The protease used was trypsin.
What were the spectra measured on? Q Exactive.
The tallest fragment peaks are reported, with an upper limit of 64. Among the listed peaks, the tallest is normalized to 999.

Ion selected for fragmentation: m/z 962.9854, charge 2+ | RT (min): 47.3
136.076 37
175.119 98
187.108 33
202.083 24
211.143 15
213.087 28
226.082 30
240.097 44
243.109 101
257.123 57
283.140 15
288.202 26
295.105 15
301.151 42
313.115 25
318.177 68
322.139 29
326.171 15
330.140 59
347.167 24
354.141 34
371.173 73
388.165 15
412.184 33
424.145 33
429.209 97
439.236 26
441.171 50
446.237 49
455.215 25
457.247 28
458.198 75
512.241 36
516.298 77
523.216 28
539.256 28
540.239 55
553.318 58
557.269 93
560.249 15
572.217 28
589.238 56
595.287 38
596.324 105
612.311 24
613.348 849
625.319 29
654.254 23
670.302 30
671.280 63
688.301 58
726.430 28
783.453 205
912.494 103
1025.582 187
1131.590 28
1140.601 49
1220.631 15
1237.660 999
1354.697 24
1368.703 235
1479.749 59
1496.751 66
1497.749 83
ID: VSNQQMPDLEGLPPMLR
Match probability: 99%
Other candidates: none close
Mods: none | Calculated mass: 1923.9547 Da | Mass error: +0.8 ppm | Matched intensity: 82% | Observed mass: 1923.956 Da | Stretches of unproven order: V1-S2, P14-M15
What each peak is: 1237.660 -> y11 | 613.348 -> y5 | 1368.703 -> y12 | 783.453 -> y7 | 1025.582 -> y9 | 596.324 -> y5-NH3 | 912.494 -> y8 | 243.109 -> int NQ | 175.119 -> y1 | 429.209 -> b4 | 557.269 -> b5 | 1497.749 -> y13 isotope | 516.298 -> y4 | 458.198 -> int SNQQ | 1496.751 -> y13 | 671.280 -> b6-NH3 | 330.140 -> int SNQ | 1479.749 -> y13-NH3 | 688.301 -> b6 | 257.123 -> int QQ | 540.239 -> b5-NH3 | 1140.601 -> y10 | 301.151 -> b3 | 187.108 -> b2 | 412.184 -> b4-NH3 | 670.302 -> b6-H2O | 625.319 -> int PDLEGL | 213.087 -> int PD | 539.256 -> b5-H2O | 726.430 -> y6 | 288.202 -> y2 | 439.236 -> int LPPM | 455.215 -> int PDLE | 202.083 -> int SN | 283.140 -> b3-H2O | 1220.631 -> y11-NH3 | 211.143 -> int LP | 326.171 -> int PDL | 388.165 -> int QQM